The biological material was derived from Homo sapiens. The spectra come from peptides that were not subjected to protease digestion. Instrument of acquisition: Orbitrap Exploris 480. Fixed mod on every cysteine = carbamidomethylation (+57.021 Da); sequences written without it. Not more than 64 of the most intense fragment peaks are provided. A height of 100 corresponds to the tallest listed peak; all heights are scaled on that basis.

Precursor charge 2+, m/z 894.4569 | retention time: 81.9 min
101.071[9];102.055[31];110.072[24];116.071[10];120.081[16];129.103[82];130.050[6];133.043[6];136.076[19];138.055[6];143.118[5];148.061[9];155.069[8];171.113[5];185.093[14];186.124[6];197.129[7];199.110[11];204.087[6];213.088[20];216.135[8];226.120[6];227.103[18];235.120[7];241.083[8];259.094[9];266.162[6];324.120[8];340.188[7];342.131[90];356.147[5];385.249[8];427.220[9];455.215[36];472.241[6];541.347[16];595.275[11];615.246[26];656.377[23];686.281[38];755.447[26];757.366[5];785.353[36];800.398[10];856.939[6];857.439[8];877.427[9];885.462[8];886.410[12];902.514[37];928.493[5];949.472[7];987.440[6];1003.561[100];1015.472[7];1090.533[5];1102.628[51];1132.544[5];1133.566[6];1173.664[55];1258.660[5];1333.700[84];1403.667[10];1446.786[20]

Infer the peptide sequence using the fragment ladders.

Taking the precursor at m/z 894.4569 with its charge of 2+, we get a neutral mass of 1786.899 Da.

Take water plus a proton (19.018) as the start and read the y series from the C-terminus:
y? 385.249: +366.231 = a stretch that the mass alone does not identify
y? 541.347: +156.098 = R
y? 656.377: +115.030 = D
y? 755.447: +99.070 = V
y? 902.514: +147.067 = F
y? 1003.561: +101.047 = T
y? 1102.628: +99.067 = V
y? 1173.664: +71.036 = A
y? 1333.700: +160.036 = C(+57.02)
y? 1446.786: +113.086 = L/I
Remaining mass between the last y ion and MH+: 341.12 = a stretch that the mass alone does not identify

b fragments, read from the N-terminus, starting with one proton (1.007):
b2 213.088: +212.081 = a gap, perhaps D + P
b3 342.131: +129.043 = E
b4 455.215: +113.084 = L/I
b5 615.246: +160.031 = C(+57.02)
b6 686.281: +71.035 = A
b7 785.353: +99.072 = V
b? 1132.544: +347.191 = a stretch that the mass alone does not identify
b? 1403.667: +271.123 = a gap, perhaps D + R
The whole peptide (MH+ - H2O) lies 366.23 above the last b ion, matching a stretch that the mass alone does not identify

Partial sequence: (212.081 Da)ELCAVTFVDR(366.231 Da). L stands for leucine or isoleucine, which have the same mass.

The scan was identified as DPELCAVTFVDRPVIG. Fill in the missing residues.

DP accounts for the 212.081 gap (calc. 212.080).
PVIG accounts for the 366.231 gap (calc. 366.227).
The peptide's calculated mass is 1786.892 Da.

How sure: 0.99
Peak identities: 385.249 y4; 541.347 y5; 656.377 y6; 755.447 y7; 902.514 y8; 1003.561 y9; 1102.628 y10; 1173.664 y11; 1333.700 y12; 1446.786 y13; 213.088 b2; 342.131 b3; 455.215 b4; 615.246 b5; 686.281 b6; 785.353 b7; 1132.544 b10; 1403.667 b12; 800.398 b14 2+; 856.939 b15 2+; 171.113 y2-H2O; 324.120 b3-H2O; 185.093 a2; 427.220 a4; 197.129 internal PV; 199.110 internal PE-CO; 227.103 internal PE; 340.188 internal PEL; 102.055 Imm-E; 120.081 Imm-F; 133.043 Imm-C(cam); 857.439 b15 2+ isotope